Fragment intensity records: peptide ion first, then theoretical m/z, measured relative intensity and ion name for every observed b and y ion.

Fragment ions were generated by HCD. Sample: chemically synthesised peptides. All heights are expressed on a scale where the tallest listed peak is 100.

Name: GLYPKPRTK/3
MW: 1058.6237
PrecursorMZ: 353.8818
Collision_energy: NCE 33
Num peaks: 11
147.113 1 y1
171.113 4 b2
248.160 1 y2
251.161 1 y4 2+
315.208 3 y5 2+
363.735 18 y6 2+
404.262 1 y3
445.266 6 y7 2+
501.314 100 y4
629.409 20 y5
726.462 15 y6

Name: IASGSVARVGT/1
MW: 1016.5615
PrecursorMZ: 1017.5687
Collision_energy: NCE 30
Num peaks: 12
416.214 18 b5
432.257 15 y4
503.294 15 y5
515.282 19 b6
586.320 10 b7
602.362 15 y6
689.394 9 y7
742.421 100 b8
746.416 11 y8
833.448 17 y9
841.489 24 b9
898.510 39 b10

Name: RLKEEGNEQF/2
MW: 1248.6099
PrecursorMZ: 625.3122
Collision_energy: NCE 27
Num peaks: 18
166.086 8 y1
270.192 11 b2
294.145 18 y2
357.201 2 b6 2+
398.287 9 b3
414.222 4 b7 2+
423.187 2 y3
478.743 22 b8 2+
527.330 11 b4
542.773 100 b9 2+
656.373 14 b5
713.394 6 b6
723.294 3 y6
827.437 18 b7
852.337 1 y7
956.480 49 b8
980.432 2 y8
1084.538 6 b9

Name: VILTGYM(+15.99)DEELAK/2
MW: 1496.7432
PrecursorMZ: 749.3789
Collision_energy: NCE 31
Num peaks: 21
147.113 10 y1
213.160 100 b2
218.150 12 y2
326.244 17 b3
331.234 7 y3
426.194 3 y7 2+
427.292 7 b4
460.277 8 y4
484.313 1 b5
507.726 8 y8 2+
536.237 5 y9 2+
586.761 21 y10 2+
589.319 8 y5
643.303 11 y11 2+
704.346 12 y6
851.382 17 y7
1014.445 12 y8
1071.466 45 y9
1172.514 45 y10
1285.598 33 y11
1398.682 1 y12

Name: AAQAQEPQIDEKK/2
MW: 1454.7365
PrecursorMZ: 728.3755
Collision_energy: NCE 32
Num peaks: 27
143.081 13 b2
147.113 6 y1
271.140 43 b3
275.208 11 y2
342.177 25 b4
404.250 10 y3
429.240 3 y7 2+
470.236 8 b5
493.761 1 y8 2+
519.277 18 y4
557.791 2 y9 2+
593.309 8 y10 2+
599.278 13 b6
632.361 9 y5
657.338 9 y11 2+
692.857 6 y12 2+
696.331 1 b7
760.420 3 y6
824.390 1 b8
857.473 100 y7
937.474 2 b9
986.515 30 y8
1052.501 1 b10
1114.574 19 y9
1181.543 1 b11
1185.611 37 y10
1313.670 2 y11